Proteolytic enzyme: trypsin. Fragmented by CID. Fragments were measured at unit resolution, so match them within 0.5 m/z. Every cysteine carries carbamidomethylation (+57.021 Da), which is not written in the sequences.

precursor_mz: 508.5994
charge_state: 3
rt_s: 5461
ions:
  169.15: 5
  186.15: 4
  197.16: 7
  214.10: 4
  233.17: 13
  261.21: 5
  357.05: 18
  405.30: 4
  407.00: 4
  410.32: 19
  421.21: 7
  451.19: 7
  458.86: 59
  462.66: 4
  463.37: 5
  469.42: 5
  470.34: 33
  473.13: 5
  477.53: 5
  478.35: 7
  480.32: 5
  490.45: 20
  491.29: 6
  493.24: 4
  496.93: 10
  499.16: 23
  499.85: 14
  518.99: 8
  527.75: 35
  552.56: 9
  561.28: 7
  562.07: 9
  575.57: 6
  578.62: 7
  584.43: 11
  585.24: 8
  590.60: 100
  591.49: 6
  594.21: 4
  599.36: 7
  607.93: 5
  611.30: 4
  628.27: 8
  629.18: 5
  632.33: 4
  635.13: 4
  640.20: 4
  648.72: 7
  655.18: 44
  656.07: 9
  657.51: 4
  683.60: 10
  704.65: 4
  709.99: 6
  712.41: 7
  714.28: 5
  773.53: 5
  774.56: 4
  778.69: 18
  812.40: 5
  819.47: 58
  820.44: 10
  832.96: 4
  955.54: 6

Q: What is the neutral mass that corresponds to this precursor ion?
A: 1522.776 Da, obtained as 3 × (m/z − 1.00728).

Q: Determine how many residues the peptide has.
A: The peptide has 13 residues.

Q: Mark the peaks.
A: 470.34 -> y4; 683.60 -> y6; 812.40 -> y7; 407.00 -> y7^2; 463.37 -> y8^2; 599.36 -> b5; 712.41 -> b6; 421.21 -> b7^2; 955.54 -> b8; 478.35 -> b8^2; 584.43 -> b10^2; 357.05 -> b6^2 or y3; 518.99 -> b9-18^2 or y9-17^2; 527.75 -> b9^2 or y9^2

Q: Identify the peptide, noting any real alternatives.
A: {"DHAFQIENVITAR[+10.0083]": 0.98}